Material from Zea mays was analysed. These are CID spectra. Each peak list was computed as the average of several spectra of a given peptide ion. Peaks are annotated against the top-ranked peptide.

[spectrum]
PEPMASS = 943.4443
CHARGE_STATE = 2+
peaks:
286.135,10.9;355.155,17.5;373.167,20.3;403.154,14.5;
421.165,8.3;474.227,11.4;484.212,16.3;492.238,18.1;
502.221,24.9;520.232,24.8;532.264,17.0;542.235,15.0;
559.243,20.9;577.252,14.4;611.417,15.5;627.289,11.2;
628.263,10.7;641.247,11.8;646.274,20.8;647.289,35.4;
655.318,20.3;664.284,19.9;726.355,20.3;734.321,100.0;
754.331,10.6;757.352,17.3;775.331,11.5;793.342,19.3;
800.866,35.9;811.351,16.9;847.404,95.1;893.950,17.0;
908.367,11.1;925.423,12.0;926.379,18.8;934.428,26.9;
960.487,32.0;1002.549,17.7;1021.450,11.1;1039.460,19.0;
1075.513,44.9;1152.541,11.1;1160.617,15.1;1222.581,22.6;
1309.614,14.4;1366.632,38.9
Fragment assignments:
532.264 y4
647.289 y5 +D
734.321 y6 +S
847.404 y7 +L
960.487 y8 +I
1075.513 y9 +D
1222.581 y10 +F
1309.614 y11 +S
1366.632 y12 +G
757.352 y13++ +F
800.866 y14++ +S
286.135 b3 +EGV
373.167 b4 +S
520.232 b5 +F
577.252 b6 +G
664.284 b7 +S
811.351 b8 +F
926.379 b9 +D
1039.460 b10 +I
1152.541 b11 +L
355.155 b4-H2O
502.221 b5-H2O
559.243 b6-H2O
646.274 b7-H2O
793.342 b8-H2O
908.367 b9-H2O
1021.450 b10-H2O
492.238 a5
934.428 precursor-H2O++
First choice: EGVSFGSFDILSDEEVR
Assignment confidence: 99%
Formula: C82H124N20O31; Calculated monoisotopic mass: 1884.8741 Da; Intensity explained: 77%